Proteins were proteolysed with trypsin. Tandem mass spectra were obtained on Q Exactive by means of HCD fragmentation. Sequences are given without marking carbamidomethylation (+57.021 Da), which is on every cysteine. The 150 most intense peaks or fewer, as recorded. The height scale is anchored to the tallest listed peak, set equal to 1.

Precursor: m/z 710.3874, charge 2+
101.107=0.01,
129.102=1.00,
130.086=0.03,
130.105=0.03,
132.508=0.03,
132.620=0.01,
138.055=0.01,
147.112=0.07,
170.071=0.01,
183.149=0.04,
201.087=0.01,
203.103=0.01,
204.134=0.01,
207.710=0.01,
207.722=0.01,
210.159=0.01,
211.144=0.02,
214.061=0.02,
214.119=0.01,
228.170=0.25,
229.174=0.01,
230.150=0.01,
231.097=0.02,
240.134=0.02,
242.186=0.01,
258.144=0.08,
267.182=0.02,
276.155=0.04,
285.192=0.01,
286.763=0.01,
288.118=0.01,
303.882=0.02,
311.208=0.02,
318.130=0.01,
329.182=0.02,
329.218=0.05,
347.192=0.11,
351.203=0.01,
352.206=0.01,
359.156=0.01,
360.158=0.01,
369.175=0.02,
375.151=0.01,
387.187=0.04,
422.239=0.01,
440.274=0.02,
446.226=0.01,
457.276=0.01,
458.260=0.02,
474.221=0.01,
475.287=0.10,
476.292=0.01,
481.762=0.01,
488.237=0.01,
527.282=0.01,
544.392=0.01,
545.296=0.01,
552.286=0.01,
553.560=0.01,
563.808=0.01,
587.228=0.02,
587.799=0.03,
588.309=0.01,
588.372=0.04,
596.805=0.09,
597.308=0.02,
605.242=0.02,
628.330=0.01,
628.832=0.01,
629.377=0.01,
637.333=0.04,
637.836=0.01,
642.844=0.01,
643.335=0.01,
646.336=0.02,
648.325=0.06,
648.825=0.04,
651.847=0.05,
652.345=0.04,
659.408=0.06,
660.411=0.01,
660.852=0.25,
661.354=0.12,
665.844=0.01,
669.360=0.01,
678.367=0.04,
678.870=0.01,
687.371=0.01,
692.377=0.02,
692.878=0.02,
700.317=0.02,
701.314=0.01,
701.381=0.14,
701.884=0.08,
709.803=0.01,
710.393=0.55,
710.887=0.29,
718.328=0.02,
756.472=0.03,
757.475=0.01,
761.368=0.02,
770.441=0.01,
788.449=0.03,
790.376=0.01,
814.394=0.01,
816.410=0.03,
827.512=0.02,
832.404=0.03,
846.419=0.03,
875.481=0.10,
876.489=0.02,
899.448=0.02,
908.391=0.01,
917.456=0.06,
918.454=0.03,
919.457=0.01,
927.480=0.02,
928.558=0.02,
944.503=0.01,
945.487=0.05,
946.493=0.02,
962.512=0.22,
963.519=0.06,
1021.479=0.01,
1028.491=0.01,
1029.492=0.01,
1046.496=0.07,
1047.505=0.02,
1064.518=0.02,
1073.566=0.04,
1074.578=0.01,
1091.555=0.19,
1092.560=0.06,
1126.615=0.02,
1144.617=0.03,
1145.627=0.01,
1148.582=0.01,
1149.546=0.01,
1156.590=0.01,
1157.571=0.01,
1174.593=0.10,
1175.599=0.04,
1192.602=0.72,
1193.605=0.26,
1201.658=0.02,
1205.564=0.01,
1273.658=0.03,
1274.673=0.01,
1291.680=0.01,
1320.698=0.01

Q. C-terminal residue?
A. Lysine, i.e. K.

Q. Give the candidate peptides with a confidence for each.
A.
  VKTESSEALKAEK (very strong, 99%)

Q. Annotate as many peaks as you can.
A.
ion	m/z
y1+	147.11
y2+	276.16
y3+	347.19
y4+	475.29
y5+	588.37
y6+	659.41
y7+	788.45
y8+	875.48
y9+	962.51
y9++	481.76
y10+	1091.56
y11+	1192.60
y11++	596.81
y12+	1320.70
y12++	660.85
b2+	228.17
b3+	329.22
b4+	458.26
b5+	545.30
b7+	761.37
b8+	832.40
b9+	945.49
b11+	1144.62
b12+	1273.66
b12++	637.33
y1-H2O+	129.10
y1-NH3+	130.09
y2-H2O+	258.14
y3-H2O+	329.18
y4-H2O+	457.28
y7-H2O+	770.44
y9-H2O+	944.50
y11-H2O+	1174.59
y11-H2O++	587.80
y12-H2O++	651.85
b2-H2O+	210.16
b2-NH3+	211.14
b3-H2O+	311.21
b5-H2O+	527.28
b8-H2O+	814.39
b9-H2O+	927.48
b11-H2O+	1126.62
b11-H2O++	563.81
b12-H2O++	628.33
precursor-H2O++	701.38
EA internal	201.09
TE-CO internal	203.10
KT internal	230.15
TE internal	231.10
LK internal	242.19
SEA internal	288.12
TES internal	318.13
SSEA internal	375.15
KTES internal	446.23
imm K	101.11
y1-H2O+ iso1	130.11
b2+ iso1	229.17
y4+ iso1	476.29
y11++ iso1	597.31
b12-H2O++ iso1	628.83
b12++ iso1	637.84
y12-H2O++ iso1	652.35
y6+ iso1	660.41
y12++ iso1	661.35
precursor-H2O++ iso1	701.88
y8+ iso1	876.49
b9+ iso1	946.49
y9+ iso1	963.52
y10+ iso1	1092.56
b11+ iso1	1145.63
y11-H2O+ iso1	1175.60
y11+ iso1	1193.61
b12+ iso1	1274.67

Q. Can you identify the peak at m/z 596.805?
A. For m/z 596.805, the assignment is y11++: the last 11 residues (TESSEALKAEK), charge 2+.

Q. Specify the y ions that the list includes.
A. y1, y2, y3, y4, y5, y6, y7, y8, y9, y10, y11 and y12.